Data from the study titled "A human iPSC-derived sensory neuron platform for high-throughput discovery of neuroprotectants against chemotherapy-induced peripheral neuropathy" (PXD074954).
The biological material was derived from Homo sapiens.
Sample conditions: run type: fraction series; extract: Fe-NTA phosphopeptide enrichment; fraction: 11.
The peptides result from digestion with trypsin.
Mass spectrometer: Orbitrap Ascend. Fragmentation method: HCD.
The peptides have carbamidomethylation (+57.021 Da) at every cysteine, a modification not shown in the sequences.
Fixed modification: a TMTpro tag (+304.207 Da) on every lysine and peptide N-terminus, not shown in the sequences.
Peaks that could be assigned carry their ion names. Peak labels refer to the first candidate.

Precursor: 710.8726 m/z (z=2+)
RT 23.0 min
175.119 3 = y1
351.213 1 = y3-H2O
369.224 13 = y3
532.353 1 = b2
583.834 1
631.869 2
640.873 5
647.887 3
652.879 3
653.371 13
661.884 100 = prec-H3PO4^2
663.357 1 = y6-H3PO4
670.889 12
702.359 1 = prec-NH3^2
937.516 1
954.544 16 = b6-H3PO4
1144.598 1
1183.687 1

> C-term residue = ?
R, that is, arginine.

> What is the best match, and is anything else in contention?
ARQPQS(ph)PPR
Probability: 0.99
Alternatives: nothing close

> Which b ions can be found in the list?
b2.

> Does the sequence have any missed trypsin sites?
Number missed: 1, directly after R2.

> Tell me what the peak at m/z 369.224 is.
For m/z 369.224, the assignment is y3: the last 3 residues (PPR), charge 1+.

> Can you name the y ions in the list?
y1 and y3.